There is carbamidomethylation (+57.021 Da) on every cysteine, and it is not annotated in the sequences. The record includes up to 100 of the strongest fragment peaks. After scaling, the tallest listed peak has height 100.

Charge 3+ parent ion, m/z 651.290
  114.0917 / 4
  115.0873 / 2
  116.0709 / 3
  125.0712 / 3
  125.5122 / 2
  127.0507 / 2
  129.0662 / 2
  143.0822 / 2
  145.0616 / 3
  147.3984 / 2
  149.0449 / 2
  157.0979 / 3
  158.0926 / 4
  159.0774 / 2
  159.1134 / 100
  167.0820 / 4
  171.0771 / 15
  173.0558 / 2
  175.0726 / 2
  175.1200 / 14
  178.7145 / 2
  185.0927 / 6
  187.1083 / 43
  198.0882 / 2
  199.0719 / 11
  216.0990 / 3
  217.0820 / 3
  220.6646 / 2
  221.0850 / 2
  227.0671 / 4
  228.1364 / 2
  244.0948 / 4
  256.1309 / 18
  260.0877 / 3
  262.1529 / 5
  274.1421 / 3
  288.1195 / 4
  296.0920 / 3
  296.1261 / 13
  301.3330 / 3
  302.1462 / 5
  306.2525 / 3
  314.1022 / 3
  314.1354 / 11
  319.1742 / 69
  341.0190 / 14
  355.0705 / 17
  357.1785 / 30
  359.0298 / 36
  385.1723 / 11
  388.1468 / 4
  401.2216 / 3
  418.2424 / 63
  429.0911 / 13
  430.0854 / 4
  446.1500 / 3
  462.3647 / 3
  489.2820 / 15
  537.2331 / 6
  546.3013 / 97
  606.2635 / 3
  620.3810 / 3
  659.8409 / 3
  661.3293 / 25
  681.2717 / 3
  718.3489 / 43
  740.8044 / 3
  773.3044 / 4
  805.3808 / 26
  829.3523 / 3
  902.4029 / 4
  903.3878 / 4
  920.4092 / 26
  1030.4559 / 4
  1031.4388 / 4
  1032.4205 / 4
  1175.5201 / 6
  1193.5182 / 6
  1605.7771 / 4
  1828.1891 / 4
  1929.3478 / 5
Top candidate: SVSTPSEAGSQ[Deamidated]DSGDGAVGSR, 98%
Monoisotopic mass: 1950.8403 Da
Share of listed intensity explained: 77%
Backbone bonds with an ion: 14 of 20
Protein match: Cytoplasmic dynein 1 intermediate chain 2 (DYNC1I2, Q13409)
Organism: Homo sapiens
Residues whose order the peaks leave open: S1-V2, T4-P5, S6-A8, G9-Q11
Ions assigned:
127.0507	GS-H2O internal
129.0662	AG internal
145.0616	GS internal
157.0979	VG internal
158.0926	y1-NH3
159.1134	a2
167.0820	PS-H2O internal
173.0558	GD internal
175.1200	y1
185.0927	PS internal
187.1083	b2
198.0882	AGS-H2O internal
199.0719	SE-H2O internal
216.0990	AGS internal
217.0820	SE internal
228.1364	GAV internal
244.0948	DGA internal
256.1309	b3-H2O
260.0877	DSG internal
262.1529	y2
274.1421	b3
288.1195	SEA internal
296.1261	PSE-H2O internal
302.1462	y3-NH3
314.1354	PSE internal
319.1742	y3
357.1785	b4-H2O
385.1723	PSEA internal
401.2216	y4-NH3
418.2424	y4
489.2820	y5
546.3013	y6
661.3293	y7
718.3489	y8
740.8044	y16^2+
805.3808	y9
902.4029	y10-H2O
920.4092	y10
1031.4388	y11-H2O
1032.4205	y11-NH3
1193.5182	y13

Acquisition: In terms of species, the sample is from Homo sapiens. The digesting enzyme was trypsin. MS/MS fragmentation: HCD.